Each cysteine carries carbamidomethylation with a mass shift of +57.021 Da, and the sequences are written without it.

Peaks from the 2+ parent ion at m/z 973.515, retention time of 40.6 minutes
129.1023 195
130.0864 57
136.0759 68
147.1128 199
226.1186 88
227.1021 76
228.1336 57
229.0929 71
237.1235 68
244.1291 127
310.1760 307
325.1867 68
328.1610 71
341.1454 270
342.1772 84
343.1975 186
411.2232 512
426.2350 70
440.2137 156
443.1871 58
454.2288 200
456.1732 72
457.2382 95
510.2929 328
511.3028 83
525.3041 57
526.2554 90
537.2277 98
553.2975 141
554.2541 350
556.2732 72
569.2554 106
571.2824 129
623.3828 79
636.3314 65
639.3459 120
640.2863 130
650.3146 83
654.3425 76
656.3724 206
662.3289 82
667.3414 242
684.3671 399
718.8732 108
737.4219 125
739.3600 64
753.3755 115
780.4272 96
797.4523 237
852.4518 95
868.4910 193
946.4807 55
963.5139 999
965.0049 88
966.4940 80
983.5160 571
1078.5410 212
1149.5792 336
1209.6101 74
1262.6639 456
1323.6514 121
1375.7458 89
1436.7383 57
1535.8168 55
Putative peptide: KDVNNILADPENIVTYK [near certain]
Intensity explained: 87%; Bonds covered: 14 of 16
Assignments:
129.1023	y(1)-H2O
130.0864	y(1)-NH3
136.0759	imm(Y)
147.1128	y(1)
226.1186	b(2)-H2O
227.1021	b(2)-NH3
228.1336	internal NI
229.0929	internal NN
244.1291	b(2)
310.1760	y(2)
325.1867	b(3)-H2O
328.1610	internal VNN
341.1454	internal PEN
342.1772	internal NNI
343.1975	b(3)
411.2232	y(3)
426.2350	b(8)-NH3 2+
440.2137	b(4)-NH3
443.1871	internal DVNN
454.2288	internal PENI
456.1732	internal DPEN
457.2382	b(4)
510.2929	y(4)
553.2975	internal PENIV
554.2541	b(5)-NH3
571.2824	b(5)
654.3425	internal PENIVT
656.3724	a(6)
662.3289	b(12) 2+
667.3414	b(6)-NH3
684.3671	b(6)
718.8732	b(13) 2+
737.4219	y(6)
780.4272	b(7)-NH3
797.4523	b(7)
868.4910	b(8)
946.4807	y(8)-NH3
963.5139	y(8)
965.0049	p-NH3 2+
966.4940	b(9)-NH3
983.5160	b(9)
1078.5410	y(9)
1149.5792	y(10)
1209.6101	b(11)
1262.6639	y(11)
1323.6514	b(12)
1375.7458	y(12)
1436.7383	b(13)
1535.8168	b(14)

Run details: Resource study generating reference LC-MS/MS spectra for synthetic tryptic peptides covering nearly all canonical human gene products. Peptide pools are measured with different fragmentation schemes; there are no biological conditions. Sample conditions: run type: standard. MS2 fragmentation method: HCD. Origin: chemical peptide synthesis.